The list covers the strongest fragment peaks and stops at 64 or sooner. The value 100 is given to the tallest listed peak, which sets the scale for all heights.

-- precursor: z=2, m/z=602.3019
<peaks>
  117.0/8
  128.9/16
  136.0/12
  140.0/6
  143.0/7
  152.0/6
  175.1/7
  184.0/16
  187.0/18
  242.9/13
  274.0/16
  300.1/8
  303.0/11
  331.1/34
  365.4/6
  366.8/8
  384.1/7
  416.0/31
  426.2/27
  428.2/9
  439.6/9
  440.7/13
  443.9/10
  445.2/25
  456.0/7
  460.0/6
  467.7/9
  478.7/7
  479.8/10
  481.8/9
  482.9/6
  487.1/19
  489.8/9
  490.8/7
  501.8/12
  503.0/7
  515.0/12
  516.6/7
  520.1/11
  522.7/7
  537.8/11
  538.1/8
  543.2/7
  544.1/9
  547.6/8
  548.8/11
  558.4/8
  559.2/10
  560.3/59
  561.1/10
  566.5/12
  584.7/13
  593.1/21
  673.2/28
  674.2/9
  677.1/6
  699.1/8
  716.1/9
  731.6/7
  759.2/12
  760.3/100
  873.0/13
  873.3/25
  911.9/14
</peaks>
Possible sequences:
* GSGEISLN(+0.98)GAAAR	0.99
Monoisotopic mass: 1202.5891 Da; Protein match: Aspartate 1-decarboxylase (panD, Q9ZHI5); Location: 65-77; Protein's organism: Cupriavidus necator; Neutral mass: 1202.589 Da; Residues the ladder does not order: G1-G3, G9-A12
Matched peaks:
117.0	a2
175.1	y1
184.0	b3-18
300.1	y3-17
303.0	a4
331.1	b4
416.0	a5
426.2	b5-18
428.2	y5-17 or y9-18(2+)
445.2	y5
501.8	y10(2+)
543.2	y6-17
560.3	y6
561.1	y6+i
593.1	precursor-18(2+)
673.2	y7
674.2	y7+i
759.2	b8
760.3	y8
873.3	y9

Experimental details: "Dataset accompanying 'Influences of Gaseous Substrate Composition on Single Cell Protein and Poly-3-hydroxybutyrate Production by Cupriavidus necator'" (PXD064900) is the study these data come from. Organism of origin: Cupriavidus necator H16. Sample conditions: strain: H16 (ATCC 17699); material: cell pellet; medium: defined minimal medium DSM 55 modified. The digest was prepared with trypsin. MS used: Orbitrap Fusion Lumos. Fragments were measured at unit resolution, so match them within 0.5 m/z.